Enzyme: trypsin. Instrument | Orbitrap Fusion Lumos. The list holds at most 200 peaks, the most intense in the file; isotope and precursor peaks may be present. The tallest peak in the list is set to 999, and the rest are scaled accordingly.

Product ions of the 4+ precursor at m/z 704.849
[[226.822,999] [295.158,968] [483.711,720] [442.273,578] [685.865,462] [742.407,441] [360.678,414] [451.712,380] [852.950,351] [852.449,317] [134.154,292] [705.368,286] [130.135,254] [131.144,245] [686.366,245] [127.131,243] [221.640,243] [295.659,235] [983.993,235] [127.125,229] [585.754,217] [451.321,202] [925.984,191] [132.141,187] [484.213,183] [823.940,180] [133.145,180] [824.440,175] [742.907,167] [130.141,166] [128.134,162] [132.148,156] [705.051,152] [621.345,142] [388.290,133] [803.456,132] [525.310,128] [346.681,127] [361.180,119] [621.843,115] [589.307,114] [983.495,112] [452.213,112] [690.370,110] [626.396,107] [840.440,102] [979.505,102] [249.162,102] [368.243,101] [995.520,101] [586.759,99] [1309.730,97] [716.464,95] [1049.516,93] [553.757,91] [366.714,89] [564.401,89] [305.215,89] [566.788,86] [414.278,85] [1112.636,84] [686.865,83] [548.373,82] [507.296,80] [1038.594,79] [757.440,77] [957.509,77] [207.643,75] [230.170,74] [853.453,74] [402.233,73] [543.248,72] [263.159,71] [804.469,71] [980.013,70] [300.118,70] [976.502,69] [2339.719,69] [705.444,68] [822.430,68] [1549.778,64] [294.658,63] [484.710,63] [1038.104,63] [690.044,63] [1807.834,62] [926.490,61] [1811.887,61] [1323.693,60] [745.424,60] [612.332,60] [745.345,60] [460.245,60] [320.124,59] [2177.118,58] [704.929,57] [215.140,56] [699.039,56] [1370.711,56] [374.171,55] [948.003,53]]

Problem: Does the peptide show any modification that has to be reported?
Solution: Yes, record a TMTpro tag on the N-terminus, oxidation on M2 and a TMTpro tag on K17.

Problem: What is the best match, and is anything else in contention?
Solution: [TMTpro]-HM[Oxidation]MMDFGYLEETFEAGK[TMTpro]R (98%)

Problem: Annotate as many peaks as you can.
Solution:
* 368.243 = y4(2+)
* 1112.636 = y7
* 621.345 = y8(2+)
* 1370.711 = y9
* 685.865 = y9(2+)
* 742.407 = y10(2+)
* 823.940 = y11(2+)
* 852.449 = y12(2+)
* 925.984 = y13(2+)
* 983.495 = y14(2+)
* 442.273 = b1
* 221.640 = b1(2+)
* 589.307 = b2
* 295.158 = b2(2+)
* 360.678 = b3(2+)
* 483.711 = b5(2+)
* 585.754 = b7(2+)
* 612.332 = y8-H2O(2+)
* 525.310 = b2-CH4SO
* 414.278 = a1
* 320.124 = internal DFG
* 305.215 = tag ion
* 127.125 = reporter
* 127.131 = reporter
* 128.134 = reporter
* 130.135 = reporter
* 130.141 = reporter
* 131.144 = reporter
* 132.141 = reporter
* 132.148 = reporter
* 133.145 = reporter
* 134.154 = reporter
* 295.659 = b2(2+)+i
* 361.180 = b3(2+)+i
* 484.213 = b5(2+)+i
* 484.710 = b5(2+)+2i
* 621.843 = y8(2+)+i
* 686.366 = y9(2+)+i
* 686.865 = y9(2+)+2i
* 742.907 = y10(2+)+i
* 824.440 = y11(2+)+i
* 852.950 = y12(2+)+i
* 853.453 = y12(2+)+2i
* 926.490 = y13(2+)+i
* 983.993 = y14(2+)+i

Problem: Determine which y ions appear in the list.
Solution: y4, y7, y8, y9, y10, y11, y12, y13 and y14.

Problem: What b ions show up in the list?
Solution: b1, b2, b3, b5 and b7.

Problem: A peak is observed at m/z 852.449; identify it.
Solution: At m/z 852.449: y12(2+), corresponding to the last 12 residues (GYLEETFEAGKR), charge 2+.

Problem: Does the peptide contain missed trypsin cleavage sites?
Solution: Yes, 1: after K17.